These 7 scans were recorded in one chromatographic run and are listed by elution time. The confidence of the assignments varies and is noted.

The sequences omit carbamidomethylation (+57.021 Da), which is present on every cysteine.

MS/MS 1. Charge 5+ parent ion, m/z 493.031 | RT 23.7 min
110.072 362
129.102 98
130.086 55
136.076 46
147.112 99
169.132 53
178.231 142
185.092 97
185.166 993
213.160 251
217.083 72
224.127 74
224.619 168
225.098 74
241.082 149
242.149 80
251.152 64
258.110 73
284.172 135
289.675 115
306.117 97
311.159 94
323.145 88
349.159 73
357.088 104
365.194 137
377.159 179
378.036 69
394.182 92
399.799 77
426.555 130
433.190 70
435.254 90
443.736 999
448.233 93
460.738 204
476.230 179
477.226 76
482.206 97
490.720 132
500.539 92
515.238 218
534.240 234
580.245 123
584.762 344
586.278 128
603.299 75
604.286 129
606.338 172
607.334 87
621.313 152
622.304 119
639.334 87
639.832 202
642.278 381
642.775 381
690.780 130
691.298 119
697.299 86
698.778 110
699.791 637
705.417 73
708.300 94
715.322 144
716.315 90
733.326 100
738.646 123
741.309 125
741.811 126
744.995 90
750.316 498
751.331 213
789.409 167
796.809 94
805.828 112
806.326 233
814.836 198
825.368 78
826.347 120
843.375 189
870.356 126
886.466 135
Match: VLQGHAVQETDDTSHQEAACHK 0.99
Peak assignments:
imm(H) 110.07
y1-H2O 129.10
y1-NH3 130.09
y1 147.11
a2 185.17
b2 213.16
int(TD) 217.08
int(SH) 225.10
int(LQ) 242.15
int(QE) 258.11
y2 284.17
int(QGH) 323.15
y6-H2O++ 349.16
int(GHAV) 365.19
int(QGHA) 394.18
y8-NH3++ 482.21
y8++ 490.72
y13+++ 500.54
y4 515.24
y9++ 534.24
y10++ 584.76
y5 586.28
b6 606.34
y11++ 642.28
y11++ isotope 642.78
y12-H2O++ 690.78
y6-H2O 697.30
y12++ 699.79
b7 705.42
y6 715.32
y13-H2O++ 741.31
y13-NH3++ 741.81
y13++ 750.32
y14-H2O++ 805.83
y14-NH3++ 806.33
y14++ 814.84
y7-H2O 825.37
y7-NH3 826.35
y7 843.38
y15-NH3++ 870.36

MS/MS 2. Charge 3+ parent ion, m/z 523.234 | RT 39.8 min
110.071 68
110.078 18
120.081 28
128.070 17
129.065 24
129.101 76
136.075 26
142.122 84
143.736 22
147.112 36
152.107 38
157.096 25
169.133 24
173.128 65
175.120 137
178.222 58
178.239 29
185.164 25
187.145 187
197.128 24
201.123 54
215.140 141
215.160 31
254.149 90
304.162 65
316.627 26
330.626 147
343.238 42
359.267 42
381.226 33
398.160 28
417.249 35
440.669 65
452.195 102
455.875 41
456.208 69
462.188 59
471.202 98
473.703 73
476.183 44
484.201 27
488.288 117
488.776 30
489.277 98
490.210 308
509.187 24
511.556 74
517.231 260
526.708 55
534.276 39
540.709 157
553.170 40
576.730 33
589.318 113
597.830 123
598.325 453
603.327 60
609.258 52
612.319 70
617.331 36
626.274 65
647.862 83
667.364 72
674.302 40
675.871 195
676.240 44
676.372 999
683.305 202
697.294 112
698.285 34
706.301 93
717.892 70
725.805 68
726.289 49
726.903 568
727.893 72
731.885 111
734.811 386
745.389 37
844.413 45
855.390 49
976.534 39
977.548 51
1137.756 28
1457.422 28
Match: VGGHAAEYGAEALER plus a calcium ion in place of two protons (+37.947 Da), site not determined 0.90
Peak assignments:
imm(H) 110.07
a2 129.10
imm(Y) 136.08
b2 157.10
y1 175.12
y2 304.16
b7++ 330.63
y3 417.25
b9++ 440.67
y12+++ 452.20
y13+++ 471.20
b10++ 476.18
y4 488.29
y14+++ 490.21
precursor-H2O+++ 517.23
b11++ 540.71
y11++ 609.26
y5 617.33
b14++ 697.29
y13++ 706.30
y14-H2O++ 725.81
y14-NH3++ 726.29
y14++ 734.81
y7 745.39

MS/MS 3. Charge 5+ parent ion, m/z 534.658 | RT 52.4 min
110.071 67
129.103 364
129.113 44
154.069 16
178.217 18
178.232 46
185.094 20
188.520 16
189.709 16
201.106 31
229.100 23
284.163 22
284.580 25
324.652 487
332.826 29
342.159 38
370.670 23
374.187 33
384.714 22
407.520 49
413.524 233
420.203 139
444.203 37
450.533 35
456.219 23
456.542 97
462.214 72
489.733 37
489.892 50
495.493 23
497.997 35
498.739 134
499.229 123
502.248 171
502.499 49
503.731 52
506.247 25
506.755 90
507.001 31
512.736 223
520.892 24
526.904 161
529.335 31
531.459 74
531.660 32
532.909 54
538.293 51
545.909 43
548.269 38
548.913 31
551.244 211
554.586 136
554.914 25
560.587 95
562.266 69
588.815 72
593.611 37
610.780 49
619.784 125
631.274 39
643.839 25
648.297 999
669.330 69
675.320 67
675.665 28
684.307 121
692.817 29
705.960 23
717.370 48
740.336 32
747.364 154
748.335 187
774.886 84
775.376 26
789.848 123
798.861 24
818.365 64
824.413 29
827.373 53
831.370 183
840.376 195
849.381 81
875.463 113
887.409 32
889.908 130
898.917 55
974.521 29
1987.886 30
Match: HTTERDFH(ox)VDEQT(-h2o)TVKVPMMNR 0.80
Peak assignments:
imm(H) 110.07
imm(R) 129.11
int(T(-h2o)TV) 284.16
y5++ 324.65
b6++ 370.67
y6++ 374.19
y3 420.20
b7++ 444.20
y9++ 538.29
y4 551.24
y5-NH3 631.27
y11++ 643.84
y5 648.30
b6 740.34
y6 747.36
y7 875.46
b7 887.41
y8 974.52

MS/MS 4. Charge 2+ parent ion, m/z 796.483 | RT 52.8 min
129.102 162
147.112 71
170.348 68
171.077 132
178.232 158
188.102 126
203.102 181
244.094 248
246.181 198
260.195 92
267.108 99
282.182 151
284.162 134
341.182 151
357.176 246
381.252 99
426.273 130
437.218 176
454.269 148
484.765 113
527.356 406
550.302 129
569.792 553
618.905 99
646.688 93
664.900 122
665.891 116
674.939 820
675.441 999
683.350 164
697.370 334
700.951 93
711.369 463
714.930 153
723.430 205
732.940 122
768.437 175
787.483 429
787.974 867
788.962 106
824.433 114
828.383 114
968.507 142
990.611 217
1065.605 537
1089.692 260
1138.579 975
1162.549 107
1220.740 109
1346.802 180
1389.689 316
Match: QDIPVRDLKPAIVK 0.75
Peak assignments:
y1-H2O 129.10
y1 147.11
b2 244.09
y2 246.18
int(PAI) 282.18
b3 357.18
int(PAIV) 381.25
int(DLKP) 454.27
y5 527.36
b12-H2O++ 664.90
y12++ 674.94
y12++ isotope 675.44
b13++ 723.43
precursor-H2O++ 787.48
precursor-NH3++ 787.97
b7 824.43
b9 1065.61
b12 1346.80

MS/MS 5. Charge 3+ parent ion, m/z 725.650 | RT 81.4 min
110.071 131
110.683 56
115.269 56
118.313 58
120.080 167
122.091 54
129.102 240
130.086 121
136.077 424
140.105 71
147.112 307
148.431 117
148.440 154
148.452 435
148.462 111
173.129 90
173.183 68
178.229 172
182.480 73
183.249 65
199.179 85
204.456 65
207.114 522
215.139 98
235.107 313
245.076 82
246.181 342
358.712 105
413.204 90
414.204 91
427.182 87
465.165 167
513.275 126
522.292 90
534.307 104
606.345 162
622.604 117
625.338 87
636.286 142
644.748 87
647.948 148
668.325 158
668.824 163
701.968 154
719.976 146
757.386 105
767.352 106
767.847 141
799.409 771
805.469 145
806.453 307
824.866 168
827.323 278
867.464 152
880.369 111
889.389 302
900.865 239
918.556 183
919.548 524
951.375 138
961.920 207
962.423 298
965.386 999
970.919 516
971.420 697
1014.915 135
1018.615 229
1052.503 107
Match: AYYEDSPQQVFSAEFEVK + a calcium ion in place of two protons (+37.947 Da) (site open) 0.40
Peak assignments:
imm(F) 120.08
y1-H2O 129.10
y1-NH3 130.09
imm(Y) 136.08
y1 147.11
a2 207.11
b2 235.11
y2 246.18
y4 522.29
y17+++ 701.97
precursor-NH3+++ 719.98
y13++ 767.35
y13++ isotope 767.85
y14++ 824.87
y15-H2O++ 880.37
y15++ 889.39
y16-H2O++ 961.92
y16-H2O++ isotope 962.42
y16++ 970.92
y16++ isotope 971.42

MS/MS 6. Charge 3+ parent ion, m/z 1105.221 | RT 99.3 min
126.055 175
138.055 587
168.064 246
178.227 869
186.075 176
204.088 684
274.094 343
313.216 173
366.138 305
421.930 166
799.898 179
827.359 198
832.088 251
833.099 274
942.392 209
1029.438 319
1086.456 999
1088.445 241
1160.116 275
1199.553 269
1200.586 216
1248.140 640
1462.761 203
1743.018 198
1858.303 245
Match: VLQELGLNQEQFVDLCILLGSDYCESIR selected as M+2 0.60
Peak assignments:
y6 827.36
y7 942.39
y8 1029.44
y9 1086.46
y10 1199.55

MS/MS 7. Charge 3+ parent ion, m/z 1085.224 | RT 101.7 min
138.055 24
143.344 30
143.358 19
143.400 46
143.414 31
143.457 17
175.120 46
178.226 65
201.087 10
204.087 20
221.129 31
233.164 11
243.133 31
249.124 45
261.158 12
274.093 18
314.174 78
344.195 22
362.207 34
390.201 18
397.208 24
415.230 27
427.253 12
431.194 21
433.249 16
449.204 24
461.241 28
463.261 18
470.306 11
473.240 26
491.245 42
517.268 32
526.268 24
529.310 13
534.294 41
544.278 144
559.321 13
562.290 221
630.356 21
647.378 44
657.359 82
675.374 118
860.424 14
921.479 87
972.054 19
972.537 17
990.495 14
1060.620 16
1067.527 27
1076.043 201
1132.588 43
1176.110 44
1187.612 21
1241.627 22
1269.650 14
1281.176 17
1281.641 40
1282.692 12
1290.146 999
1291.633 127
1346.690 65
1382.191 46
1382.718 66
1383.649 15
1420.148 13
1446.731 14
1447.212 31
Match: TFLEAIPMSLPPDVEFNRPFLCILYDR 0.90
Peak assignments:
y1 175.12
int(EA) 201.09
a2 221.13
int(FL-CO) 233.16
int(LE) 243.13
b2 249.12
int(FL) 261.16
int(LEA) 314.17
b3-H2O 344.20
b3 362.21
int(FLE) 390.20
int(FLEA) 461.24
b4-H2O 473.24
b4 491.25
int(PMSLP) 526.27
a5 534.29
b5-H2O 544.28
b5 562.29
a6 647.38
b6-H2O 657.36
b6 675.37
y14++ 921.48
b9 990.50
y17-NH3++ 1067.53
y17++ 1076.04
y18++ 1132.59
y19++ 1176.11
y20++ 1241.63
y21-NH3++ 1281.64
y21++ 1290.15
y22++ 1346.69
y23++ 1382.19
y24++ 1446.73

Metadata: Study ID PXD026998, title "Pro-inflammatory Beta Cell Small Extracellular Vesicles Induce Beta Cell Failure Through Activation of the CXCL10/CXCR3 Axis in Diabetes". Source organism: Mus musculus. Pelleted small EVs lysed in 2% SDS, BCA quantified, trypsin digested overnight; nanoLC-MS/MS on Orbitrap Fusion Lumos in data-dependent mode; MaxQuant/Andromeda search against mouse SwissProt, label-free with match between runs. Recorded for this sample: strain: MIN6; material: small extracellular vesicles from beta cells; treatment: pro-inflammatory cytokines. The enzyme used for digestion was trypsin. Instrument = Orbitrap Fusion Lumos; fragmentation = HCD.